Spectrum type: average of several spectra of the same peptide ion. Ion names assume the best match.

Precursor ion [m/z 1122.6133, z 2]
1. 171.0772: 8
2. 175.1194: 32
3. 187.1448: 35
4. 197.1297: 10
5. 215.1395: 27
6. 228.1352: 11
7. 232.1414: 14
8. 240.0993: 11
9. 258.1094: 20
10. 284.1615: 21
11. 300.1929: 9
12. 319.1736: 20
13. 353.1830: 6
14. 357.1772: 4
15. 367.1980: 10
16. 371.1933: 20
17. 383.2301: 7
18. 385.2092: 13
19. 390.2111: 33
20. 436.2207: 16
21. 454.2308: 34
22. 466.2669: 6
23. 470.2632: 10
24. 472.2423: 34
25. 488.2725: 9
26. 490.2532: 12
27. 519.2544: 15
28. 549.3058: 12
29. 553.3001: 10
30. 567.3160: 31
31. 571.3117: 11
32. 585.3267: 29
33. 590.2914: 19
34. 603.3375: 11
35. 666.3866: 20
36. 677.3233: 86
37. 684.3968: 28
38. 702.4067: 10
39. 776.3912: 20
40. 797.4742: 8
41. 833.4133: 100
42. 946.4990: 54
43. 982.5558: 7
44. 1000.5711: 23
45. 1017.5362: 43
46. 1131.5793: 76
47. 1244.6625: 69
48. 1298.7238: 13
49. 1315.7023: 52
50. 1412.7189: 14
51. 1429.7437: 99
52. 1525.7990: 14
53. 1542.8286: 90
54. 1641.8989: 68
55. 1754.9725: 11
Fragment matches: 175.1194 is y1 +R, 232.1414 is y2 +G, 319.1736 is y3 +S, 390.2111 is y4 +A, 519.2544 is y5 +E, 590.2914 is y6 +A, 677.3233 is y7 +S, 776.3912 is y8 +V, 833.4133 is y9 +G, 946.4990 is y10 +L, 1017.5362 is y11 +A, 1131.5793 is y12 +N, 1244.6625 is y13 +L, 1315.7023 is y14 +A, 1429.7437 is y15 +N, 1542.8286 is y16 +L, 1641.8989 is y17 +V, 1754.9725 is y18 +I, 215.1395 is b2 +TI, 490.2532 is b5 +STS, 603.3375 is b6 +I, 702.4067 is b7 +V, 1000.5711 is b10 +LNA, 1412.7189 is y15-17, 1525.7990 is y16-17, 197.1297 is b2-18, 284.1615 is b3-18, 385.2092 is b4-18, 472.2423 is b5-18, 585.3267 is b6-18, 684.3968 is b7-18, 797.4742 is b8-18, 982.5558 is b10-18, 187.1448 is a2, 228.1352 is internal LN, 300.1929 is internal SIV
Peptide matches:
1) TISTSIVLNALNALGVSAEASGR (confidence 0.99)
Chemical formula: C95H166N28O34 | Matched intensity: 83% | Species: Escherichia coli | Order not fixed by the main ion series: T1-I2, S3-S5

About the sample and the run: The sample originates from Escherichia coli. Method used for fragmentation: HCD.